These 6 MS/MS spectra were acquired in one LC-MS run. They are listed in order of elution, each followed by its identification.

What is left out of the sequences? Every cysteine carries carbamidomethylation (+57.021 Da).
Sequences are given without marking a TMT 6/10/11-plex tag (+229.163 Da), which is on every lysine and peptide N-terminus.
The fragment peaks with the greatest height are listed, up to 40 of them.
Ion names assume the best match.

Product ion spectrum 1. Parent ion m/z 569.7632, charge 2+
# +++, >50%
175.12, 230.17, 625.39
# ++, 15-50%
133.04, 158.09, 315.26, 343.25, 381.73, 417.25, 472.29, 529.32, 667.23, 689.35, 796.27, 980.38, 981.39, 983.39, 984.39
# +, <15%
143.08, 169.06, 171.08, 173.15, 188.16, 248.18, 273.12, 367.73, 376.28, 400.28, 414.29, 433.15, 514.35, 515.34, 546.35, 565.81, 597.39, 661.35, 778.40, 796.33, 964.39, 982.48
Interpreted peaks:
  133.04 immonium C(cam)
  158.09 y1-17
  175.12 y1
  230.17 tag ion
  273.12 y2-17
  315.26 a1
  343.25 b1
  433.15 y3-17
  472.29 b2
  529.32 b3
  661.35 a4
  667.23 y5
  689.35 b4
  796.27 y6
Call: IEGCCDR
Match probability: 99%
Mods: only the fixed ones
Monoisotopic mass: 1137.5110 Da

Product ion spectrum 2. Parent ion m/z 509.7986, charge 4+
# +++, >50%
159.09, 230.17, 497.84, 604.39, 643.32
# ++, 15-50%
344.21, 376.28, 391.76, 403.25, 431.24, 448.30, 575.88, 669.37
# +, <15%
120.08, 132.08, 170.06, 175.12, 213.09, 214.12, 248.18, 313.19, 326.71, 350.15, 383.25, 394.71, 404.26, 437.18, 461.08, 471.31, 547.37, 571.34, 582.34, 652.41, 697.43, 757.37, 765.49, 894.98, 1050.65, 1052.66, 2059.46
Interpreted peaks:
  159.09 immonium W
  213.09 internal PD
  214.12 internal GGV
  230.17 tag ion
  313.19 internal GGVV
  326.71 y3-17(2+)
  344.21 b1
  376.28 y1
  383.25 y4-17(2+)
  391.76 y4(2+)
  403.25 a2
  431.24 b2
  448.30 y5(2+)
  497.84 y6(2+)
  547.37 y7(2+)
  575.88 y8(2+)
  604.39 y9(2+)
  643.32 b4
  652.41 y3-17
  697.43 y10(2+)
  765.49 y4-17
Call: NSPDWGGVVILHRK
Match probability: 99%
Mods: only the fixed ones
Monoisotopic mass: 2035.1733 Da

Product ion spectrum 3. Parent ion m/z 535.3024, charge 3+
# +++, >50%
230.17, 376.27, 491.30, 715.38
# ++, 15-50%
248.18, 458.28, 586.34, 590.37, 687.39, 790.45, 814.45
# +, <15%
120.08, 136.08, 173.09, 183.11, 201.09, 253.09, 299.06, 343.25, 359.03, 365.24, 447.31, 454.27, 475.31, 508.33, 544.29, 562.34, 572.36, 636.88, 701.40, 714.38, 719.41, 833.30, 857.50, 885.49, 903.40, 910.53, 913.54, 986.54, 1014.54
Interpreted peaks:
  173.09 internal AE-28
  201.09 internal AE
  230.17 tag ion
  343.25 b1
  376.27 y1
  458.28 b2
  491.30 y2
  572.36 y3-18
  586.34 b3
  590.37 y3
  687.39 a4
  701.40 y4-18
  715.38 b4
  719.41 y4
  790.45 y5
  814.45 b5
  885.49 b6
Call: LDQEVAEVDK
Match probability: 99%
Mods: only the fixed ones
Monoisotopic mass: 1602.8870 Da

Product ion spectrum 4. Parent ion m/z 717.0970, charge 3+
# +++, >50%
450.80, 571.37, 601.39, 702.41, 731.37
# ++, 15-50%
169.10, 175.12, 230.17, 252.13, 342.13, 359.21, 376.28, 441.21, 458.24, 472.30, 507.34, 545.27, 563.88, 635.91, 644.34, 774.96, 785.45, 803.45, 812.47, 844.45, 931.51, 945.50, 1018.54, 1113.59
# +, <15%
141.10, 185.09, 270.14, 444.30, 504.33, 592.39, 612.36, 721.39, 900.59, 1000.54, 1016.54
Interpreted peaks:
  230.17 tag ion
  376.28 y1
  450.80 b4(2+)
  504.33 y2
  507.34 b5(2+)
  563.88 b6(2+)
  592.39 b7(2+)
  601.39 y3
  635.91 b8(2+)
  774.96 b10(2+)
  900.59 b4
Call: AKIELLGSYDPQK
Match probability: 99%
Mods: only the fixed ones
Monoisotopic mass: 2148.2763 Da

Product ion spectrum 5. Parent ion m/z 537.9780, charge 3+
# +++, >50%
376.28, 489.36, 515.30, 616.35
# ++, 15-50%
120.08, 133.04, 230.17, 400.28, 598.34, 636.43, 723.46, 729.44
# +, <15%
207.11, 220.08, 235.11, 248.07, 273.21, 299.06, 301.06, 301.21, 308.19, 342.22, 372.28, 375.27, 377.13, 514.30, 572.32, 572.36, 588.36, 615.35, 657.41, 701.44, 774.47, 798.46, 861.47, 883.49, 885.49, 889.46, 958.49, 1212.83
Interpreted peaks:
  120.08 immonium F
  133.04 immonium C(cam)
  207.11 internal SF-28
  220.08 internal CS-28
  230.17 tag ion
  235.11 internal SF
  248.07 internal CS
  273.21 a1
  301.21 b1
  372.28 a2
  376.28 y1
  400.28 b2
  489.36 y2
  515.30 b3
  588.36 a4
  598.34 b4-18
  616.35 b4
  636.43 y3
  701.44 a5
  723.46 y4
  729.44 b5
  861.47 a6
  883.49 y5
  889.46 b6
  958.49 b7-18
Call: AVDTICSFLK
Match probability: 99%
Mods: only the fixed ones
Monoisotopic mass: 1610.9108 Da

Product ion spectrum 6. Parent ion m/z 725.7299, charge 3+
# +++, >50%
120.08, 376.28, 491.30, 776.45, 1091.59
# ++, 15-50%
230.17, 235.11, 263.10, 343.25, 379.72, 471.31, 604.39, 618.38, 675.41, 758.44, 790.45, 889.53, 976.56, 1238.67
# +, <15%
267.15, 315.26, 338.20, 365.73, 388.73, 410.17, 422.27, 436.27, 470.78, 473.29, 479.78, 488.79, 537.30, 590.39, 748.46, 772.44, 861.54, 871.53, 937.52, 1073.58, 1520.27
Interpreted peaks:
  120.08 immonium F
  230.17 tag ion
  235.11 internal DF-28
  263.10 internal DF
  315.26 a1
  343.25 b1
  376.28 y1
  410.17 internal DFF
  471.31 b2
  473.29 y2-18
  491.30 y2
  590.39 a3
  604.39 y3
  618.38 b3
  748.46 a5
  758.44 b5-18
  772.44 y5-18
  776.45 b5
  790.45 y5
  861.54 a6
  871.53 b6-18
  889.53 b6
  937.52 y6
  976.56 b7
  1073.58 b8-18
  1091.59 b8
  1238.67 b9
Call: IQFGTLSDFFDALDK
Match probability: 99%
Mods: only the fixed ones
Monoisotopic mass: 2174.1665 Da

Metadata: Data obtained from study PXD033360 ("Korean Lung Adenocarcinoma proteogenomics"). In terms of species, the sample is from Homo sapiens. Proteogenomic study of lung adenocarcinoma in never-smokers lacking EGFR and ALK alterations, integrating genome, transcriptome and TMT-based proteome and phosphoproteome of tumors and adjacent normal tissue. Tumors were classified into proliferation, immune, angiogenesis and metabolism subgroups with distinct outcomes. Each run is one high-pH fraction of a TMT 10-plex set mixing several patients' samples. Sample details: material: lung tissue; clinical group: never-smoker lung adenocarcinoma without EGFR or ALK alteration; extract: tryptic peptides, high-pH reversed-phase fraction, global proteome; fraction: 12. Proteolysis was carried out with trypsin. The measurements used Q Exactive as the mass spectrometer and HCD for fragmentation.